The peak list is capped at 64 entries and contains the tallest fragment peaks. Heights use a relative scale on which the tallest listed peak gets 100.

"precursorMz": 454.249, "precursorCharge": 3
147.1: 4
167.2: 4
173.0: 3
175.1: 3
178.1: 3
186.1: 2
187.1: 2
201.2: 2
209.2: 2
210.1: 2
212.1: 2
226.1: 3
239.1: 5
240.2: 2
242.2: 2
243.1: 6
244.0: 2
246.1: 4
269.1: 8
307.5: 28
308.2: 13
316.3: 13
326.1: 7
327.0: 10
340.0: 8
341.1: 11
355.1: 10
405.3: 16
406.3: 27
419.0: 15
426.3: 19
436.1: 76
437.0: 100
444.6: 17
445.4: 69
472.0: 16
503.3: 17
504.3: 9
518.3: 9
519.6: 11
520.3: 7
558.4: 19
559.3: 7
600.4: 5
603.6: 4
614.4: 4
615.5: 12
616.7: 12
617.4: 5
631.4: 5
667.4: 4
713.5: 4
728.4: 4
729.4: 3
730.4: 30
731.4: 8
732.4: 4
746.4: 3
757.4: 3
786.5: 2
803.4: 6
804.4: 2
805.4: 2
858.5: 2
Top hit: (fo)-RLFIGDQNNKK
Match confidence: moderate
Next best: -
Observed mass: 1359.725 Da
Peak labels: 147.1 is y1 | 308.2 is b5++ | 316.3 is y5++ | 445.4 is b3 | 503.3 is y4 | 558.4 is b4 | 559.3 is b4 iso1 | 615.5 is b5 | 631.4 is y5 | 730.4 is b6 | 731.4 is b6 iso1 | 746.4 is y6 | 803.4 is y7 | 804.4 is y7 iso1 | 858.5 is b7

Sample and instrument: Sample species: Saccharomyces cerevisiae. Experimental condition: material: Snf2-GFP affinity purification; extract: GFP nanobody pull-down, in-gel trypsin digest. The digesting enzyme was trypsin. Spectra were acquired on Orbitrap Fusion. Low-resolution MS/MS; allow 0.5 m/z on fragment masses.